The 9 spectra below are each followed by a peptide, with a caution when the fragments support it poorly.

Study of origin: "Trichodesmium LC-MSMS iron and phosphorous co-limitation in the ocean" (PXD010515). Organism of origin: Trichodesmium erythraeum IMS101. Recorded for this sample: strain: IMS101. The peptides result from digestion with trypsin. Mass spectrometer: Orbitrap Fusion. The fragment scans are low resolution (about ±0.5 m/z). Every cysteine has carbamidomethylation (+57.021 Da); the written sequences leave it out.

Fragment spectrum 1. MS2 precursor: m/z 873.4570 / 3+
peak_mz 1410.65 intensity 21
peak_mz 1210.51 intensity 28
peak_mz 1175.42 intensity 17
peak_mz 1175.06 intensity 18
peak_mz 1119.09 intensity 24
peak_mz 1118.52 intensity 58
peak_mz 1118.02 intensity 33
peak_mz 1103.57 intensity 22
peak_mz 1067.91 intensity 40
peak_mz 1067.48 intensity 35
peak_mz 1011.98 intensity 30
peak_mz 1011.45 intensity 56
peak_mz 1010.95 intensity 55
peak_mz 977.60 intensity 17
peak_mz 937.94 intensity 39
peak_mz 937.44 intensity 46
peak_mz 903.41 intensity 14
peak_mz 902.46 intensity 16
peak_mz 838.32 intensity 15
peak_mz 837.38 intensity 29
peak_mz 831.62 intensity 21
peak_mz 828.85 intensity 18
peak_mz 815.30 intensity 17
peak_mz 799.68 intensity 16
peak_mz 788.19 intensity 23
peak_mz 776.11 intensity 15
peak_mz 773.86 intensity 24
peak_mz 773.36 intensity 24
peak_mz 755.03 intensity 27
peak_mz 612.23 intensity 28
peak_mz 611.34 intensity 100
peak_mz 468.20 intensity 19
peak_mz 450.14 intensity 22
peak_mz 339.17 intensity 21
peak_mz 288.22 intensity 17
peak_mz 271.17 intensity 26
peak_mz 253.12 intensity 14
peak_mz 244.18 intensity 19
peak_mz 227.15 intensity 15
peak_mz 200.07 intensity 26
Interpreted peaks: 611.34 = y5, 937.44 = y9, 773.86 = y14^2, 837.38 = y15^2, 937.94 = y17^2, 1011.45 = y18^2, 1067.91 = y19^2, 1118.52 = y20^2, 1175.06 = y21^2, 1210.51 = y22^2, 200.07 = b2, 271.17 = b3, 253.12 = b3-H2O, 468.20 = b5-NH3, 612.23 = y5 M+1
Candidates: {"QAAITLFAEQPELIRPGGN[Deamidated]AYTTR": "medium"}

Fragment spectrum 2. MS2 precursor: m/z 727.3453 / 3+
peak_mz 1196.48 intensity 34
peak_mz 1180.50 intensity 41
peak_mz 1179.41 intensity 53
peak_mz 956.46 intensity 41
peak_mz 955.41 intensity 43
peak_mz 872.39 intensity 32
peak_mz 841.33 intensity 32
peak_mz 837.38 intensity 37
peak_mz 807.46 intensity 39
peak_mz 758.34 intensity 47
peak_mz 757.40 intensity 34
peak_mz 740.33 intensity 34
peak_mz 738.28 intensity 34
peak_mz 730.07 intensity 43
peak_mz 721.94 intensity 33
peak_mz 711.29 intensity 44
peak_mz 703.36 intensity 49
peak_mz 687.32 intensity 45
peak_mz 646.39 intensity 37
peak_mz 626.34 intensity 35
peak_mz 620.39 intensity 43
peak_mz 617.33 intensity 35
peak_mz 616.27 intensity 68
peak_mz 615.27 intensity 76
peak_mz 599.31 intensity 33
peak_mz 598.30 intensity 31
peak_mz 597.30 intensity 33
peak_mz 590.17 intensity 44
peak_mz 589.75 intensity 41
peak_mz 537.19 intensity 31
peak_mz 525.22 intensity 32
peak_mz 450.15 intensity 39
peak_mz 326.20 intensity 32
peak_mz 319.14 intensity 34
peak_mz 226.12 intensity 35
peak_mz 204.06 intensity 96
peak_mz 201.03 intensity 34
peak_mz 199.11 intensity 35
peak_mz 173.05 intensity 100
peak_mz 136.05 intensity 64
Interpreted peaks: 204.06 = y2, 450.15 = y4, 597.30 = y5, 841.33 = y7, 955.41 = y8, 201.03 = b2, 173.05 = a2, 136.05 = immonium Y
Candidates: {"SLYNDKDEFLNN[Deamidated]EFFVGK": "medium", "SLYNDKDEFLN[Deamidated]NEFFVGK": "very low"}

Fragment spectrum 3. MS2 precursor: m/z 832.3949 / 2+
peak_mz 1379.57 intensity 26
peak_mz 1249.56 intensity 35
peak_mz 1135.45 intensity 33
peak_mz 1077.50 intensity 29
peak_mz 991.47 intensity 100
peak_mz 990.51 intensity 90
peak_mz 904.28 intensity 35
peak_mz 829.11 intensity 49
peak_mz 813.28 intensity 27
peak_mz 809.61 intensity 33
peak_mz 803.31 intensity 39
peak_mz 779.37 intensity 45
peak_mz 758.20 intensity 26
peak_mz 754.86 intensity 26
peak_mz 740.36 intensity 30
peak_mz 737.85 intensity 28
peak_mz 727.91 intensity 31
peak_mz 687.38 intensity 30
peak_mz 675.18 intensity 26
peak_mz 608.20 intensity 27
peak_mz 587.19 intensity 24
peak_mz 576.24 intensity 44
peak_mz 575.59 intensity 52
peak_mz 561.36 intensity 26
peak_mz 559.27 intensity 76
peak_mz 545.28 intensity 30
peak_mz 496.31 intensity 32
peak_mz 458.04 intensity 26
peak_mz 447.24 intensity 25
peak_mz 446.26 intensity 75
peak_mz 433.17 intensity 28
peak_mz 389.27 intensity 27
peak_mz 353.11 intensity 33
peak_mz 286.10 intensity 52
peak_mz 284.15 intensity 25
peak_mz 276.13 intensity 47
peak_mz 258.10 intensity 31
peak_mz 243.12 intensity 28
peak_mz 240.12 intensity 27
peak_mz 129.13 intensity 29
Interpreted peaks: 276.13 = y2, 389.27 = y3, 446.26 = y4, 559.27 = y5, 779.37 = y7, 991.47 = y9, 496.31 = y9^2, 1135.45 = y11, 1249.56 = y12, 286.10 = b3, 129.13 = y1-H2O, 258.10 = a3, 1077.50 = a11, 737.85 = y14-H2O^2 or y14-NH3^2, 447.24 = y4 M+1
Candidates: {"DGIENGSPN[Deamidated]GYLGLEK": "low", "DGIEN[Deamidated]GSPNGYLGLEK": "low"}
Protein: Ethyl tert-butyl ether degradation EthD (Tery_5021, Q10UZ1)
Protein's organism: Trichodesmium erythraeum

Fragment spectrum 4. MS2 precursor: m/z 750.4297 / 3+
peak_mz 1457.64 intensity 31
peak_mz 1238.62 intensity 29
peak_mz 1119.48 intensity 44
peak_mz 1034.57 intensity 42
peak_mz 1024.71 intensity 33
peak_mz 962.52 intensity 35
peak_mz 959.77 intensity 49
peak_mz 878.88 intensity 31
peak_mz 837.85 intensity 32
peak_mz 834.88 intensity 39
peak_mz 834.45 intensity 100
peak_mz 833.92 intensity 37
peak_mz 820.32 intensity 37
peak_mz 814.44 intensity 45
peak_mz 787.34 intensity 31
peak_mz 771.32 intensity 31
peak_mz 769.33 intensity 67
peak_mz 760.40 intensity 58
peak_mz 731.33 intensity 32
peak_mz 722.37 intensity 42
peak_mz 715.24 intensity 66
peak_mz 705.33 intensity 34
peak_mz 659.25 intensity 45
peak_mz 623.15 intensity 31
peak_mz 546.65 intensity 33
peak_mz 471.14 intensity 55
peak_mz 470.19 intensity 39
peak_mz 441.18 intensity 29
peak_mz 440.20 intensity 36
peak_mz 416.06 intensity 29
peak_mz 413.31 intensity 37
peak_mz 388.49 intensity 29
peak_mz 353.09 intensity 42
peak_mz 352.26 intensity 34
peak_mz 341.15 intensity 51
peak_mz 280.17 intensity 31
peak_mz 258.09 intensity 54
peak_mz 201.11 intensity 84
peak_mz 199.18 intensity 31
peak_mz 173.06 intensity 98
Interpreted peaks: 705.33 = y6, 1238.62 = y11, 834.45 = y15^2, 201.11 = b2, 470.19 = b5, 173.06 = a2, 388.49 = y3 or b8-H2O^2
Candidates: {"SIVGLIPLFAVAIIDSETLQK with a sodium ion in place of a proton (+21.982 Da); the site is not settled": "low"}

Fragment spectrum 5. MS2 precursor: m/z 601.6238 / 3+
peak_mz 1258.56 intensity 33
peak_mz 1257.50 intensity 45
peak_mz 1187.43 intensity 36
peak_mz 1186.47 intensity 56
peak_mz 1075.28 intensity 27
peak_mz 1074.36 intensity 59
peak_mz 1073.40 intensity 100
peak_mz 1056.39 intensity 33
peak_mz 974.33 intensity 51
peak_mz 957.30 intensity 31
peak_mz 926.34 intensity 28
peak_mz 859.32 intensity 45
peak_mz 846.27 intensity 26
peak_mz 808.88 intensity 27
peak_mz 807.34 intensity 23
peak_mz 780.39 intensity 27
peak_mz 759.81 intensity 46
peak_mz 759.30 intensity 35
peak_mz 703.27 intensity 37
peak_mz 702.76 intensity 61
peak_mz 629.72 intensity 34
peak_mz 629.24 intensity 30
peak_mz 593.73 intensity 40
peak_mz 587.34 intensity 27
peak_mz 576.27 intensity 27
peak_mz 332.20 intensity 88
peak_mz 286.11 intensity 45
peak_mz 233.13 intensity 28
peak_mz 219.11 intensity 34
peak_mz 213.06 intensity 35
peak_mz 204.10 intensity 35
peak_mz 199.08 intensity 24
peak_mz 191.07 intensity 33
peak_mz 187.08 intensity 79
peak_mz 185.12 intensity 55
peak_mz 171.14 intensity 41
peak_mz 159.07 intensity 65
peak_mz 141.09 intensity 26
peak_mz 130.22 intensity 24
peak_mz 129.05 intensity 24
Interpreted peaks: 204.10 = y2, 332.20 = y3, 859.32 = y7, 974.33 = y8, 1073.40 = y9, 1186.47 = y10, 593.73 = y10^2, 1257.50 = y11, 629.72 = y11^2, 702.76 = y12^2, 759.81 = y13^2, 808.88 = y14^2, 187.08 = b2, 286.11 = b3, 129.05 = y1-H2O, 159.07 = a2, 1074.36 = y9 M+1, 1187.43 = y10 M+1, 1258.56 = y11 M+1
Candidates: {"GEVIFALVDNFEDQGK + a sodium ion in place of a proton (+21.982 Da) (site open)": "fairly high"}
Protein: Carbohydrate-selective porin OprB (Tery_1234, Q116J0)
Protein's organism: Trichodesmium erythraeum

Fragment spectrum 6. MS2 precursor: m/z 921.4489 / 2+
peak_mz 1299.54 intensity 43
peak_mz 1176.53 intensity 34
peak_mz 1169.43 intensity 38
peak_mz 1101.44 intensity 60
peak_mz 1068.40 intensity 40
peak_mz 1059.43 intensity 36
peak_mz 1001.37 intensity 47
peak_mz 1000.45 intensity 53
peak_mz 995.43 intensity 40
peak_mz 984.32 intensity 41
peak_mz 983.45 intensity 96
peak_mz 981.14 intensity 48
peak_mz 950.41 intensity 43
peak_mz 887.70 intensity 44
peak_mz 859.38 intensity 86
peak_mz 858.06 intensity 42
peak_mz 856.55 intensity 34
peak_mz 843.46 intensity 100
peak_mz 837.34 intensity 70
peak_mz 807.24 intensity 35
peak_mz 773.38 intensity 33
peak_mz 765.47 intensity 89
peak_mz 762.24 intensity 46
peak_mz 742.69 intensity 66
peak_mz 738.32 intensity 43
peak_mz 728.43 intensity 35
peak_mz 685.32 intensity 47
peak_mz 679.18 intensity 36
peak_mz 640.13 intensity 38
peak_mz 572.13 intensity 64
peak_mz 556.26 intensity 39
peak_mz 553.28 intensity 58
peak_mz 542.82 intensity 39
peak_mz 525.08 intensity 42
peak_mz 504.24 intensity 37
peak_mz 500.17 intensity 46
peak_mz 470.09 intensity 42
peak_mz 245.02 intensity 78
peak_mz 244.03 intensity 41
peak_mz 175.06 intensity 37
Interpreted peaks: 553.28 = y5, 738.32 = y7, 837.34 = y8, 950.41 = y9, 245.02 = b2, 762.24 = b6-NH3
Candidates: {"DEYDKQILVGQDFSGK": "medium"}

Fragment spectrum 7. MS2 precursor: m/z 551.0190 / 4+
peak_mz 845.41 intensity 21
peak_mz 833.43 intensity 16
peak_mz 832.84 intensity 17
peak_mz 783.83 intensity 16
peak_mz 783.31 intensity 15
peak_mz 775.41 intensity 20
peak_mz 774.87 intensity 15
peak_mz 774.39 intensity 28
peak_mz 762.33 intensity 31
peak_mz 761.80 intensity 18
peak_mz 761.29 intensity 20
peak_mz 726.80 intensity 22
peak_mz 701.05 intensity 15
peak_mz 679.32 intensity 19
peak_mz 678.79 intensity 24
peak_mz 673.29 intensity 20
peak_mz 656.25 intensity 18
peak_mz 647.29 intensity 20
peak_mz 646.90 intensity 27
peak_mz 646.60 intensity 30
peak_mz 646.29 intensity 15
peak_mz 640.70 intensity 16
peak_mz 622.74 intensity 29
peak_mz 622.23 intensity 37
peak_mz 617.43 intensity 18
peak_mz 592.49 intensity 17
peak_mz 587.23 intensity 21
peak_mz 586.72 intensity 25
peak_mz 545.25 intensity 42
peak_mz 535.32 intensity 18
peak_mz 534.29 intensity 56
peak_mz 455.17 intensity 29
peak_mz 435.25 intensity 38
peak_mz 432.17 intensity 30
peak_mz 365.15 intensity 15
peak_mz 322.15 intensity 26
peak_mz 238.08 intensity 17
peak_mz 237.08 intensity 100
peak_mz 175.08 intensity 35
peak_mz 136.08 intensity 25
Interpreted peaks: 175.08 = y1, 432.17 = y3, 545.25 = y4, 673.29 = y5, 774.39 = y6, 845.41 = y7, 726.80 = y13^2, 783.83 = y14^2, 832.84 = y15^2, 587.23 = b11^2, 622.23 = b12^2, 678.79 = b13^2, 656.25 = y5-NH3, 237.08 = a2, 136.08 = immonium Y
Candidates: {"TYSGQVIENAAALATQLQER and a calcium ion in place of two protons (+37.947 Da), position not fixed by the fragments": "fairly high"}
Protein: Serine hydroxymethyltransferase (glyA, Q111H1)
Protein's organism: Trichodesmium erythraeum

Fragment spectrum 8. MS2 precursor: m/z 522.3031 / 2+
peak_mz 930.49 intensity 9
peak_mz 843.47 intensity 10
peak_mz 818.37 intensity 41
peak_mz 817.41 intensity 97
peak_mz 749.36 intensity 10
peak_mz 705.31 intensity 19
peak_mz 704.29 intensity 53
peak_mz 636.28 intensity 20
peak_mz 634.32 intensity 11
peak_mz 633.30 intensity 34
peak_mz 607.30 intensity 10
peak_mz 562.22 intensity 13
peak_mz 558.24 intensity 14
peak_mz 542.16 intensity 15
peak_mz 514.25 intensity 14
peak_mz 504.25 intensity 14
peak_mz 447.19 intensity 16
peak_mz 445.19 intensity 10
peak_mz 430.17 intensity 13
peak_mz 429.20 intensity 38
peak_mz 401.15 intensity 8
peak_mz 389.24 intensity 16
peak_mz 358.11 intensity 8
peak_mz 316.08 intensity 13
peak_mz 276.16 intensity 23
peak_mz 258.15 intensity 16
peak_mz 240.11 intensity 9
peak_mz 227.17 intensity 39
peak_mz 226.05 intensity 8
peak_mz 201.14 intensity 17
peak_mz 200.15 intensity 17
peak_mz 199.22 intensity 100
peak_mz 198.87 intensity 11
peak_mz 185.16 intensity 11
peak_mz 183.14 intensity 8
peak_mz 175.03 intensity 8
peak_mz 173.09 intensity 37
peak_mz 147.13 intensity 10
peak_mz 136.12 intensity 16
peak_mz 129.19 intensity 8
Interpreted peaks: 147.13 = y1, 276.16 = y2, 389.24 = y3, 504.25 = y4, 633.30 = y5, 704.29 = y6, 817.41 = y7, 930.49 = y8, 227.17 = b2, 129.19 = y1-H2O, 258.15 = y2-H2O, 199.22 = a2, 634.32 = y5 M+1, 705.31 = y6 M+1, 818.37 = y7 M+1
Candidates: {"LILAEDIEK": "high"}
Precursor mass error: +0.6 ppm
Protein: Chaperonin GroEL 2 (groEL2, Q10WQ4)
Protein's organism: Trichodesmium erythraeum

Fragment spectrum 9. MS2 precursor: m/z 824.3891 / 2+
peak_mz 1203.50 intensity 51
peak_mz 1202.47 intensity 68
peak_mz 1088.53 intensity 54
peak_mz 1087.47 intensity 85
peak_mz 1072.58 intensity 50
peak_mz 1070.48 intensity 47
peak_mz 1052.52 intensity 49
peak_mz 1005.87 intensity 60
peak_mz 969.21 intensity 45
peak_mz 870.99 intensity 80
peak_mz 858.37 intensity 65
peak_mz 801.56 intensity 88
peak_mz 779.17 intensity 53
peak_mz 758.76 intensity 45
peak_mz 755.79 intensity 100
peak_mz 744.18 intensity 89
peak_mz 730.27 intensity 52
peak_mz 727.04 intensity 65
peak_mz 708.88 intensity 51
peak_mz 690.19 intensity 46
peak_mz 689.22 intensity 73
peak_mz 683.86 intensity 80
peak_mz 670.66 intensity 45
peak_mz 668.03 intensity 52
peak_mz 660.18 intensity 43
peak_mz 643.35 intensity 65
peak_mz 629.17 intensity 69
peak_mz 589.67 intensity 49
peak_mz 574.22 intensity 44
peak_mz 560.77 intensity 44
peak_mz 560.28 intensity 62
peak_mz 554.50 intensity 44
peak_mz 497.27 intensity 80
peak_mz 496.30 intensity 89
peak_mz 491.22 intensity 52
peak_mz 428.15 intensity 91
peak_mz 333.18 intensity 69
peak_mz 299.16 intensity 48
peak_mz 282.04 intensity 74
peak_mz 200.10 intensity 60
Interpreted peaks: 333.18 = y3, 496.30 = y4, 643.35 = y5, 858.37 = y7, 1087.47 = y9, 1202.47 = y10, 200.10 = b2, 299.16 = b3, 428.15 = b4-H2O, 1088.53 = y9 M+1, 1203.50 = y10 M+1
Candidates: {"QAVM[Oxidation]N[Deamidated]TQNTFYSVK": "fairly high", "QAVM[Oxidation]NTQ[Deamidated]NTFYSVK": "very low"}
Precursor mass error: +1.6 ppm
Protein: Chaperone protein DnaK (dnaK, Q116E2)
Protein's organism: Trichodesmium erythraeum